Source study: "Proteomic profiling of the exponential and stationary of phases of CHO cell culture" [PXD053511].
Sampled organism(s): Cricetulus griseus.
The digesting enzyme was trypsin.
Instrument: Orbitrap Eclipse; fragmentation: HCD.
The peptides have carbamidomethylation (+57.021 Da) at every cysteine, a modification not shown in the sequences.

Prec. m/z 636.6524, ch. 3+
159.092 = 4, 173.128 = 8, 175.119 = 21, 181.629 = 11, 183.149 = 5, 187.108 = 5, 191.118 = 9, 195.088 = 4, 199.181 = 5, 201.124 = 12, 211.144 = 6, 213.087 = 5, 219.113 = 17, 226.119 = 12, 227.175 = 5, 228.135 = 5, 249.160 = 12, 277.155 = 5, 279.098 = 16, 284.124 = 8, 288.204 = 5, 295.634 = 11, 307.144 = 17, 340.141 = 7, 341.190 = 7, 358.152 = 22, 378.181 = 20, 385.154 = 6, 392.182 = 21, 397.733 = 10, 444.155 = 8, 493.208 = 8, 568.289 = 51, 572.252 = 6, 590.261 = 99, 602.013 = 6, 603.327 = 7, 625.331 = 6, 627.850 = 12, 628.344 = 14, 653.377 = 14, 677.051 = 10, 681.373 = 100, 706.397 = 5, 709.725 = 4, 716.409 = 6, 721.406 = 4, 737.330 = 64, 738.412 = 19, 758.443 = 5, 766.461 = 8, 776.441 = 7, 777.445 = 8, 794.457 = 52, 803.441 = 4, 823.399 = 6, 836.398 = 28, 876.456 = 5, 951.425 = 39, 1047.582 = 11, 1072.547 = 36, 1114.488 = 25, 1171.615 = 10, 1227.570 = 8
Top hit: HGYPLILYDVFPDACK (high, 99%)
Theoretical neutral mass: 1906.9288 Da
Explained intensity: 75%
Order taken from the database: H1-G2, P4-L5, C15-K16
Fragment assignments: 681.373 [b6]; 590.261 [y5]; 737.330 [y6]; 794.457 [b7]; 568.289 [b5]; 951.425 [y8]; 1072.547 [b9]; 836.398 [y7]; 1114.488 [y9]; 358.152 [b3]; 392.182 [int LYD]; 378.181 [y3]; 307.144 [y2]; 279.098 [int YD]; 653.377 [a6]; 249.160 [int LY-CO]; 295.634 [y5^2]; 397.733 [b7^2]; 1171.615 [b10]; 493.208 [y4]; 1227.570 [y10]; 284.124 [int PDA]; 444.155 [int PDAC]; 766.461 [a7]; 776.441 [b7-H2O]; 341.190 [b6^2]; 340.141 [b3-H2O]; 211.144 [int PL]; 572.252 [y5-H2O]; 277.155 [int LY]; 183.149 [int PL-CO]; 227.175 [int LI]; 213.087 [int PD]; 199.181 [int LI-CO]; 195.088 [b2]